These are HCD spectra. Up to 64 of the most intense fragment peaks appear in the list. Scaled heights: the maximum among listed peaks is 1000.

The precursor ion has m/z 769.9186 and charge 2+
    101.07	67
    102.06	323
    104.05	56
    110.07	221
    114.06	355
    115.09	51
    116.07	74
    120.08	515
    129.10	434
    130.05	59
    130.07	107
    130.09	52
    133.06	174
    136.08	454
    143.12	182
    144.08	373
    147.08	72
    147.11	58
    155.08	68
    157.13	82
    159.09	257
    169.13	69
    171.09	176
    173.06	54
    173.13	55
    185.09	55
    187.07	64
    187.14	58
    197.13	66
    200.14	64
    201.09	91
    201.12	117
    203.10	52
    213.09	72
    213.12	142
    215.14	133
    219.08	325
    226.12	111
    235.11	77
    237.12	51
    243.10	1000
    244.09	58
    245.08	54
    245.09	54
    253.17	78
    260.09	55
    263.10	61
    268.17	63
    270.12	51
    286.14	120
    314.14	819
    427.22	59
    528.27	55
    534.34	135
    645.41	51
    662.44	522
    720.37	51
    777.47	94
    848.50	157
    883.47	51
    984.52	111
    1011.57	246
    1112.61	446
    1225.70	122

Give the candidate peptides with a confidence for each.
1. [Acetyl]-AEAITYADLRFVK	almost certain

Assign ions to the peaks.
immonium E 102.06, b1 114.06, immonium F 120.08, y1-18 129.10, y1-17 130.09, immonium Y 136.08, y1 147.11, int AD 187.07, int IT-28 187.14, int IT-18 197.13, int EA 201.09, int IT 215.14, int YA 235.11, b2 243.10, a3 286.14, b3 314.14, b4 427.22, b5 528.27, y5-17 645.41, y5 662.44, y6 777.47, y7 848.50, y8 1011.57, y9 1112.61, y10 1225.70

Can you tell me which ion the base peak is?
Peak at m/z 243.10, assigned b2: the first 2 residues (AE), charge 1+.